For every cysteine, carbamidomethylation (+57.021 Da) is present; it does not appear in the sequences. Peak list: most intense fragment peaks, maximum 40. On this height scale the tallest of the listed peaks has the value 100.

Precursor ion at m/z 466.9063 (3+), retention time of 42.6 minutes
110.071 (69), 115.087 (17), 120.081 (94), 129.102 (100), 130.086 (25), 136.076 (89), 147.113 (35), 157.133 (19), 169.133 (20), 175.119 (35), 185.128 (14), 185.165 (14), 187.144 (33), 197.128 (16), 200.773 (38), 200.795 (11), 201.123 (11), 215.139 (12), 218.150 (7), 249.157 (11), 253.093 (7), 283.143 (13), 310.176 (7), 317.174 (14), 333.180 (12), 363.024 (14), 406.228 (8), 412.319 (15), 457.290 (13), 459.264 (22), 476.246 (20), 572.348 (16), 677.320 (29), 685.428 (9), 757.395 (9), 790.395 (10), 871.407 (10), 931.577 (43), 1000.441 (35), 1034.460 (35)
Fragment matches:
175.119 → y1 +R
871.407 → y7
1000.441 → y8 +E
185.128 → b2 +IA
157.133 → a2
110.071 → immonium H
Match: IATIEDEMHLAR - 90%
Chemical formula: C59H99N17O20S
Calculated mass: 1397.6973 Da
Precursor mass error: -0.2 ppm
Intensity explained: 18%
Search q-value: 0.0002
From protein: Erlin-1 (551427, A0A7M7R9K8)
Position in protein: 242-253
Precursor neutral mass: 1397.697 Da
Residues whose order the peaks leave open: I1-A2, T3-I4, D6-A11

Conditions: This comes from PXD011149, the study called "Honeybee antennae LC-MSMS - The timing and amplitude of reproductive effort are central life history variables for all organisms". Species sampled: Apis mellifera. Protein digestion was performed with trypsin. Data acquired on Q Exactive.